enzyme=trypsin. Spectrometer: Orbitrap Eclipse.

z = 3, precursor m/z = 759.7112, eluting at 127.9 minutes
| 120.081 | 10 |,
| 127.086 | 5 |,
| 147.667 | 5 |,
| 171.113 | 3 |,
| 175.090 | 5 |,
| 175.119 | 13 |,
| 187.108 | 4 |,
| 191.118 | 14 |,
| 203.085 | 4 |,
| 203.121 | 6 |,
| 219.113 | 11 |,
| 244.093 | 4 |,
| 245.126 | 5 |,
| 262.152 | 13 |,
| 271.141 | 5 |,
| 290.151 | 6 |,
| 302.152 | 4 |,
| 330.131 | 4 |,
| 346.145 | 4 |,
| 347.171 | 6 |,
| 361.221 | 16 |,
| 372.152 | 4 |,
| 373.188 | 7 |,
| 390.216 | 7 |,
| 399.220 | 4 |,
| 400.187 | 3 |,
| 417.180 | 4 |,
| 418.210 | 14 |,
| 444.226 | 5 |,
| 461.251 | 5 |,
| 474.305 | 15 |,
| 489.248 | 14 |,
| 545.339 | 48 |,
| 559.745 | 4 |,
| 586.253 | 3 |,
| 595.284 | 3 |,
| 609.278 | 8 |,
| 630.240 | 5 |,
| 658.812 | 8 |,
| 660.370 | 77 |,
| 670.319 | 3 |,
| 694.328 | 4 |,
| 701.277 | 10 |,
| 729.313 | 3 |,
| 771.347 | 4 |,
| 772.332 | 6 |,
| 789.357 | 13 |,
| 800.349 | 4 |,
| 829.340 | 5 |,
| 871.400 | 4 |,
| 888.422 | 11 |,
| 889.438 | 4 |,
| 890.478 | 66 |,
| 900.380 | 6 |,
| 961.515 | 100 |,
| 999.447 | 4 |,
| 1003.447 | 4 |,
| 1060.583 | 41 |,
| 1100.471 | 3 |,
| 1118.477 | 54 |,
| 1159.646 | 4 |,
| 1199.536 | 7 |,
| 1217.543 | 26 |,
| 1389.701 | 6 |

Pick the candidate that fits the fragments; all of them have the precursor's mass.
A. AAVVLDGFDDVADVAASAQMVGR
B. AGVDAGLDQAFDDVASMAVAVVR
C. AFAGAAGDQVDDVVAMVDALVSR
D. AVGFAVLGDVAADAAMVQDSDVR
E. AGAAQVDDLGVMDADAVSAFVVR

Answer: C, AFAGAAGDQVDDVVAMVDALVSR.

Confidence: very high, 99%
Interpreted peaks: 175.119 y1, 262.152 y2, 361.221 y3, 474.305 y4, 545.339 y5, 660.370 y6, 890.478 y8, 961.515 y9, 1060.583 y10, 1159.646 y11, 1389.701 y13, 219.113 b2, 290.151 b3, 347.171 b4, 418.210 b5, 489.248 b6, 789.357 b9, 888.422 b10, 1003.447 b11, 1118.477 b12, 1217.543 b13, 245.126 y2-NH3, 771.347 b9-H2O, 772.332 b9-NH3, 871.400 b10-NH3, 1100.471 b12-H2O, 1199.536 b13-H2O, 191.118 a2, 390.216 a5, 461.251 a6, 171.113 internal-VA, 175.090 internal-AM-CO, 187.108 internal-VS, 203.085 internal-AM, 244.093 internal-DQ, 271.141 internal-AGAA, 302.152 internal-VAM, 330.131 internal-VDD, 346.145 internal-MVD, 372.152 internal-AGDQ, 417.180 internal-AMVD, 120.081 imm. F